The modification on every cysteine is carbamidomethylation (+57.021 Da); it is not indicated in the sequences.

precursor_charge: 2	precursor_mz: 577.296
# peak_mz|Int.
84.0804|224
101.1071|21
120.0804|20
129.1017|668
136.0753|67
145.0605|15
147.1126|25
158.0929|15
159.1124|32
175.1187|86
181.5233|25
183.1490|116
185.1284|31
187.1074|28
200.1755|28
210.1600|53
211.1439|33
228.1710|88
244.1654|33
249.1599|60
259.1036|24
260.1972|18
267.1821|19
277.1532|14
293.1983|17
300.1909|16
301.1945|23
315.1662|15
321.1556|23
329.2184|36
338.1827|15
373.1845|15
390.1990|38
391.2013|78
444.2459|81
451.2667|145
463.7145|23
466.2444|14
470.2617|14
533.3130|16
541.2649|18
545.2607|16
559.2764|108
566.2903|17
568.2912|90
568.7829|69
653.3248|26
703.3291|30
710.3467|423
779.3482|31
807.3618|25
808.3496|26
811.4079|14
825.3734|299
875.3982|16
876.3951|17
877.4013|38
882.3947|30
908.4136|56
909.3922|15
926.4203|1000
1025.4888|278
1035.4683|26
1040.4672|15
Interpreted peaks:
* 84.0804 = K-NH3 immonium
* 101.1071 = a1
* 136.0753 = Y immonium
* 145.0605 = internal-GS
* 158.0929 = y1-NH3
* 175.1187 = y1
* 200.1755 = a2
* 210.1600 = b2-H2O
* 211.1439 = b2-NH3
* 228.1710 = b2
* 249.1599 = internal-LY-CO
* 277.1532 = internal-LY
* 321.1556 = y2-NH3
* 329.2184 = b3
* 338.1827 = y2
* 444.2459 = b4
* 451.2667 = y3
* 463.7145 = y8++
* 566.2903 = y4
* 568.2912 = p-H2O++
* 568.7829 = p-NH3++
* 653.3248 = y5
* 703.3291 = b7
* 710.3467 = y6
* 807.3618 = y7-H2O
* 808.3496 = y7-NH3
* 825.3734 = y7
* 908.4136 = y8-H2O
* 909.3922 = y8-NH3
* 926.4203 = y8
* 1025.4888 = y9
Peptide: KVTN[+0.9840]GSDLYR
Conf.: high
Lower-ranked matches: none in contention
Modified residues: deamidation on N4
Monoisotopic mass: 1152.5775 Da
Backbone bonds with an ion: 9 of 9
Protein: Protease Do-like 1 (KIW84_011471, A0A9D5GUQ2)

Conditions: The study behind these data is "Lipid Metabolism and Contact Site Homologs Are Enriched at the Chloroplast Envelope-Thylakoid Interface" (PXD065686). Biological source: Lathyrus oleraceus. Sample conditions: material: chloroplast membrane fraction; extract: sucrose gradient membrane fraction, in-gel tryptic digest. Digestion of the proteins employed trypsin. The data come from Orbitrap Eclipse.